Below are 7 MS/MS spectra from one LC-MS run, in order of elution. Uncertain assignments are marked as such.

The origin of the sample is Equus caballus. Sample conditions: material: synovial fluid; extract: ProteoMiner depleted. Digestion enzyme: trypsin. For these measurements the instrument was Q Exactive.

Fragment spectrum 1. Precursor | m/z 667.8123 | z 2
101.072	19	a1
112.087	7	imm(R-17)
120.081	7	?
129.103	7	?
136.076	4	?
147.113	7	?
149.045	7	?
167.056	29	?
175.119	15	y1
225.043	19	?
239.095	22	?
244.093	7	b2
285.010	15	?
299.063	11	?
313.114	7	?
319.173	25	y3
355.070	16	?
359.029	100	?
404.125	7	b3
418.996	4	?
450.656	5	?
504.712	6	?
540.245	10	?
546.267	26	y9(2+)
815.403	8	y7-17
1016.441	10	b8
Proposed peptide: (+57.02)-ADC(+57.02)VLERDGSR
P(correct): 35%

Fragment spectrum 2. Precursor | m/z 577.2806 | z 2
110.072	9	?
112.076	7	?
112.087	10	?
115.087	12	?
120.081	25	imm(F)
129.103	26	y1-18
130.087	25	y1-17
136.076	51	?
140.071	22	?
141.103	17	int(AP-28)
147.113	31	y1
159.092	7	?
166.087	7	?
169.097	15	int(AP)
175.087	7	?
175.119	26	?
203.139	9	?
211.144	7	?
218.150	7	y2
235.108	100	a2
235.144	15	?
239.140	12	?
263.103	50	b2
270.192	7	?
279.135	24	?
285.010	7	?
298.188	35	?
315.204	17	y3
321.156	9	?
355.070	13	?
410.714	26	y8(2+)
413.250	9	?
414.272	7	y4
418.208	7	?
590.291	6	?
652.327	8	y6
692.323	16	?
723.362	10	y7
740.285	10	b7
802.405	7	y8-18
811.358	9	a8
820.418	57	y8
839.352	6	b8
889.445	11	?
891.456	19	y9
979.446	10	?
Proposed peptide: DFAPASEVPAK with a sodium ion in place of a proton (+21.982 Da) (unlocalised)
P(correct): 90%

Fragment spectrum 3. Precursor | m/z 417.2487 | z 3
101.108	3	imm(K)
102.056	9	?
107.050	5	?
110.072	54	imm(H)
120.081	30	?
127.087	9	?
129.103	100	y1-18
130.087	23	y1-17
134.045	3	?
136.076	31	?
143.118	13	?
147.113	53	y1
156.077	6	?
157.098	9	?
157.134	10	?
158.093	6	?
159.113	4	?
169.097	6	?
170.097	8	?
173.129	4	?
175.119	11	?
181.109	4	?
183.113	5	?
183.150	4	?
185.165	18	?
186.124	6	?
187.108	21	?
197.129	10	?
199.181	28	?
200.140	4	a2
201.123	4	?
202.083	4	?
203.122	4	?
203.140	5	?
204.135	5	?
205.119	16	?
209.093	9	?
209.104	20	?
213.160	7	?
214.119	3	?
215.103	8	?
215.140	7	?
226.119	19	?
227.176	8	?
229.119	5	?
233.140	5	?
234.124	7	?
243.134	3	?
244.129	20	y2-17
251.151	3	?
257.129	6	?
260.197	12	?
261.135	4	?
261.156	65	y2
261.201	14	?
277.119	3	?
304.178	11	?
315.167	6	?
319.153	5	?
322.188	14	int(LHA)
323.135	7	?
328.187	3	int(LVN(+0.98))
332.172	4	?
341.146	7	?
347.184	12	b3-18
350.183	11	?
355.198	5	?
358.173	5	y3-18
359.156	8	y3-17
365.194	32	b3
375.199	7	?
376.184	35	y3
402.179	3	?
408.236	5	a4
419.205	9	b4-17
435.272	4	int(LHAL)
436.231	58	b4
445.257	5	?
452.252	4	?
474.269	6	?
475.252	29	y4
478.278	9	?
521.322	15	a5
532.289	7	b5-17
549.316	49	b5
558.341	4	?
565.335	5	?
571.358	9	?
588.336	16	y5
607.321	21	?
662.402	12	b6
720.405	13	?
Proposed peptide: NLHALILVN(+0.98)NK
P(correct): 95%
Elemental formula: C56H96N16O16; Mass error: +4.2 ppm

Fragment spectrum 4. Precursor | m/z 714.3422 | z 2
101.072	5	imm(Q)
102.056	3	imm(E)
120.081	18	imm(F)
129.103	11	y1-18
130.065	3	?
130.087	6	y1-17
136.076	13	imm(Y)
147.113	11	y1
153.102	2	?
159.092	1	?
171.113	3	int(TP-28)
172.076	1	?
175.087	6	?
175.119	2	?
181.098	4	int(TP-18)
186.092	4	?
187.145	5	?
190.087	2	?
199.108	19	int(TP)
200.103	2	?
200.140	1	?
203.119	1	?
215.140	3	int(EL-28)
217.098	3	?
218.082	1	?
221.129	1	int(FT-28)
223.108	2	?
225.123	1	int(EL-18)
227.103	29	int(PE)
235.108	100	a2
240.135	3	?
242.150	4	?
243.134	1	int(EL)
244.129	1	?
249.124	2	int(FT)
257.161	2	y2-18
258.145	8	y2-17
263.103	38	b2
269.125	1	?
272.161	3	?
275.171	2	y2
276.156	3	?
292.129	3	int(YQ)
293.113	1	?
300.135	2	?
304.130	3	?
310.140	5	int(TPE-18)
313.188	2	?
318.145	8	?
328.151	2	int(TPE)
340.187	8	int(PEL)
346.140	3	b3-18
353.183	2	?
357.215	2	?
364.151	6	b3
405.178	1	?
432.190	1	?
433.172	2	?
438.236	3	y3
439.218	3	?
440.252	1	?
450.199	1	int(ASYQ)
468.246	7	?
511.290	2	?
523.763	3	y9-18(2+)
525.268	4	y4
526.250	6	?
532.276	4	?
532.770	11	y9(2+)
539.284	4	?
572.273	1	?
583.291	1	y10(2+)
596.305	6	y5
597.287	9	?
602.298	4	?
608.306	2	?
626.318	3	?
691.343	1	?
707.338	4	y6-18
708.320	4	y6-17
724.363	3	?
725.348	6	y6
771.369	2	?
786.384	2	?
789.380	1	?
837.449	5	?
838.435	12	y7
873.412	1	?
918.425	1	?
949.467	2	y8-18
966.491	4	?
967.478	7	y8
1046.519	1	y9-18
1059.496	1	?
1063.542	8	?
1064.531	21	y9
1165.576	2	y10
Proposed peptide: DFTPELQ(+0.98)ASYQK
P(correct): 75%
Not ruled out: DFTPELQASYQ(+0.98)K, probability 15%

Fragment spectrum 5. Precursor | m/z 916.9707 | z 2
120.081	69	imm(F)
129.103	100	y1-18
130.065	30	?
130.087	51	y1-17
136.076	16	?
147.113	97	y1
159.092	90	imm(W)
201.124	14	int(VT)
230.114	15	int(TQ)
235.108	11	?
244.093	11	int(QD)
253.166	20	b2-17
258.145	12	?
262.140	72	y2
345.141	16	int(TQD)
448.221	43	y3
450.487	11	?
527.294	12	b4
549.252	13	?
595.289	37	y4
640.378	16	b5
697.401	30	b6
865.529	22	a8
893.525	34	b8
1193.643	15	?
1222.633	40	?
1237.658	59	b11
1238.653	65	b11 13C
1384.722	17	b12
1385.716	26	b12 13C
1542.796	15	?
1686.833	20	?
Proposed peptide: LREQLGPVTQDFWDK as its M+1 isotope
P(correct): 65%
Not ruled out: LREQLGPVTQ(+0.98)DFWDK, probability 25%

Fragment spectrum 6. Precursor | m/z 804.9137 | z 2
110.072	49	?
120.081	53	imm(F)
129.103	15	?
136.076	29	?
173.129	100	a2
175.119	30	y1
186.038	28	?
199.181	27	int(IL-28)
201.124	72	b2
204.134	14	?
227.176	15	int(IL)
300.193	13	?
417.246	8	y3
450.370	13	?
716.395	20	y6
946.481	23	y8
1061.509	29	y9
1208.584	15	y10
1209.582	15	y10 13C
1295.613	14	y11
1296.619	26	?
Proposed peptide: SILSFDTEAEVLER
P(correct): 99%
Elemental formula: C70H113N17O26; Mass error: +5.3 ppm; Cleavage: one end was not made by the enzyme

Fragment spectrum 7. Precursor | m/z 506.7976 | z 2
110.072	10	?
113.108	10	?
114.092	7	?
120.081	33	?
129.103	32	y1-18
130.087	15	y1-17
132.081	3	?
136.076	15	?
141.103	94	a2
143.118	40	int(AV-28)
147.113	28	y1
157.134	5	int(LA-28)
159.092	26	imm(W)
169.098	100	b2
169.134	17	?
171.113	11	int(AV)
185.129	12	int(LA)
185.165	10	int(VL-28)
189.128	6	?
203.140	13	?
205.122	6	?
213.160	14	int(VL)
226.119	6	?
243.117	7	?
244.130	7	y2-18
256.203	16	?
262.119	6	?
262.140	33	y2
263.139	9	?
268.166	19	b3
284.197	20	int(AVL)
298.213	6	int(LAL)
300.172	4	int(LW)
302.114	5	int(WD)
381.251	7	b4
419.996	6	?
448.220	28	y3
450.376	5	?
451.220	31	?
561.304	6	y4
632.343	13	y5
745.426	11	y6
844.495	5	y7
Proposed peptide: (+26.02)-AAVLALWDK
P(correct): 85%
Mass error: +5.3 ppm